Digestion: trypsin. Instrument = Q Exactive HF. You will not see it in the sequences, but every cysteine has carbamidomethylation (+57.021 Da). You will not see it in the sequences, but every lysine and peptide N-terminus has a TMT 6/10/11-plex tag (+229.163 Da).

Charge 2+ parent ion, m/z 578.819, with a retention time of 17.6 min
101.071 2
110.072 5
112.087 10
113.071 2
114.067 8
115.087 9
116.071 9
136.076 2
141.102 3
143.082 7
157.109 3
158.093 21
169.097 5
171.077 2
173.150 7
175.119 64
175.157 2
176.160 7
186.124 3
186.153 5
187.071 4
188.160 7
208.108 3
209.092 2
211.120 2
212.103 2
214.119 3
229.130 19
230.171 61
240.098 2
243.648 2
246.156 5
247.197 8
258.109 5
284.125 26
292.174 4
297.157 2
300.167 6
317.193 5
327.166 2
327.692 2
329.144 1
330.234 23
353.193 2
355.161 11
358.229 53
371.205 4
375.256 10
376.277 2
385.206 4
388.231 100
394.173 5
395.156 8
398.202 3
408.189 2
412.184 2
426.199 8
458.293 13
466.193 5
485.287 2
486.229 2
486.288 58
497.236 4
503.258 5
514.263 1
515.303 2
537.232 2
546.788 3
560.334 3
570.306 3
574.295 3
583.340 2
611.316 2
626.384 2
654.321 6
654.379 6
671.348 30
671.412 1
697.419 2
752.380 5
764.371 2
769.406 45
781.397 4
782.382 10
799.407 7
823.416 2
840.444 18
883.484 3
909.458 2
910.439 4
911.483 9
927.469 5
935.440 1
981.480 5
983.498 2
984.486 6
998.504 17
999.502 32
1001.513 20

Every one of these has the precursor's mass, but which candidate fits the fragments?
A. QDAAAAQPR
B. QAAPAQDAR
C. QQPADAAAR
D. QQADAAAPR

Pick C, QQPADAAAR.

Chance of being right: 99%
Annotated peaks: 101.071 -> immonium Q, 112.087 -> immonium R-NH3, 115.087 -> int. AA-CO, 141.102 -> int. PA-CO, 143.082 -> int. AA, 157.109 -> y1-H2O, 158.093 -> y1-NH3, 169.097 -> int. PA, 175.119 -> y1, 187.071 -> int. AD, 214.119 -> int. AAA, 229.130 -> y2-NH3, 230.171 -> tag ion, 246.156 -> y2, 258.109 -> int. ADA, 284.125 -> int. PAD, 297.157 -> int. QPA, 300.167 -> y3-NH3, 317.193 -> y3, 329.144 -> int. ADAA, 330.234 -> a1, 355.161 -> int. PADA, 358.229 -> b1, 371.205 -> y4-NH3, 388.231 -> y4, 412.184 -> int. QPAD, 426.199 -> int. PADAA, 458.293 -> a2, 486.229 -> y5-NH3, 486.288 -> b2, 497.236 -> int. PADAAA, 503.258 -> y5, 570.306 -> p-NH3^2, 574.295 -> y6, 583.340 -> b3, 626.384 -> a4, 654.321 -> y7-NH3, 654.379 -> b4, 671.348 -> y7, 752.380 -> b5-NH3, 769.406 -> b5, 781.397 -> y8-H2O, 782.382 -> y8-NH3, 799.407 -> y8, 823.416 -> b6-NH3, 840.444 -> b6, 883.484 -> a7, 911.483 -> b7